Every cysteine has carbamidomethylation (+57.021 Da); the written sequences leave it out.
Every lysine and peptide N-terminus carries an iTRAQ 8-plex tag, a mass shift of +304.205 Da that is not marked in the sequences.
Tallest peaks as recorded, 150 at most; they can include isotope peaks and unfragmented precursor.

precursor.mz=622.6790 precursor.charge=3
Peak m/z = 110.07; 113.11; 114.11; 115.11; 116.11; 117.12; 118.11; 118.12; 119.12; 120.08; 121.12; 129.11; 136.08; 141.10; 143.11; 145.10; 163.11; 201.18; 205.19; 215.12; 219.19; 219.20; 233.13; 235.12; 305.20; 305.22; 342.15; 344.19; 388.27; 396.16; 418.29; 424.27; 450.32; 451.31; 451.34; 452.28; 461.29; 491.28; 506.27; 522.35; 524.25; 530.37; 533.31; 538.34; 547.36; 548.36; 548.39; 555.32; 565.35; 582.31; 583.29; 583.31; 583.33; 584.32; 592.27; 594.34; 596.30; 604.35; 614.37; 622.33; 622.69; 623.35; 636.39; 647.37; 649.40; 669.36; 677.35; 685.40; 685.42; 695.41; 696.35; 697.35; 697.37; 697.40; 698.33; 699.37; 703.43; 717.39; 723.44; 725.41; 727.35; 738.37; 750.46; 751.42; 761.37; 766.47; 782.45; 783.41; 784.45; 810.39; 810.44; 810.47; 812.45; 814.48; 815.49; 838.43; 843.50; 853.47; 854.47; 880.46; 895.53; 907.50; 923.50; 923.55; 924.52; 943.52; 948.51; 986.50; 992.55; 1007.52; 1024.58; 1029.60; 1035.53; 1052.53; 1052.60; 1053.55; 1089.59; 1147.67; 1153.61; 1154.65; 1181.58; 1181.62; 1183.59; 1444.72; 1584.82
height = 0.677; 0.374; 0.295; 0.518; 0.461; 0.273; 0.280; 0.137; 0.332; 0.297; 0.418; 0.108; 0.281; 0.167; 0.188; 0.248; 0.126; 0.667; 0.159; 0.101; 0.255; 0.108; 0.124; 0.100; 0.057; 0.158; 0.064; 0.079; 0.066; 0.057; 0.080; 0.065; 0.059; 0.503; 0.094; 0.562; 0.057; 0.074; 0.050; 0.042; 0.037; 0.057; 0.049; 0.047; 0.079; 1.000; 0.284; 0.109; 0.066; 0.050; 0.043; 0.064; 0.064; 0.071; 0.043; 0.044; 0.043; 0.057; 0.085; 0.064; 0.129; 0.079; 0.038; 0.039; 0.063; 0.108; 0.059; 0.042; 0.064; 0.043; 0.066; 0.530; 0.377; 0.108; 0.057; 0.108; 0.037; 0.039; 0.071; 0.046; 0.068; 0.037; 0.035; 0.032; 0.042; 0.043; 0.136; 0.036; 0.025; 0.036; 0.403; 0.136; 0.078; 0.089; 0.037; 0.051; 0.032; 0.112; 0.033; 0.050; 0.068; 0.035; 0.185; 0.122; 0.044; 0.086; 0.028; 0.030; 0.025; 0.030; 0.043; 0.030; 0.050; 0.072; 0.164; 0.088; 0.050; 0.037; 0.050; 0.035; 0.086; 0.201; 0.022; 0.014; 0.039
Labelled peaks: immonium H (110.07) | reporter (113.11) | reporter (114.11) | reporter (115.11) | reporter (116.11) | reporter (117.12) | reporter (118.11) | reporter (118.12) | reporter (119.12) | reporter (121.12) | y1 (451.31) | b1 (452.28) | a2 (555.32) | b2 (583.33) | precursor³⁺ (622.69) | a3 (669.36) | y3 (685.42) | b3 (697.37) | b9-H2O²⁺ (699.37) | b4 (810.44) | y4 (814.48) | b5 (923.55) | y5 (943.52) | b6-NH3 (1035.53) | b7 (1181.62)
Top hit: FMNLLEEHPK
Conf.: 99%
Elemental formula: C71[13C]14H136N20[15N]2O22S | Monoisotopic mass: 1865.0331 Da | Matched intensity: 41% | Measured neutral mass: 1865.015 Da | Order taken from the database: H8-P9

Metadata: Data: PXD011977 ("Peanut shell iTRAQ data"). This one is from Arachis hypogaea. Sample conditions: run type: fraction series; material: shell; extract: high-pH reversed-phase peptide fraction; itraq channels: mixed treatment conditions. Peptides were generated by digestion with trypsin. The instrument was TripleTOF 5600.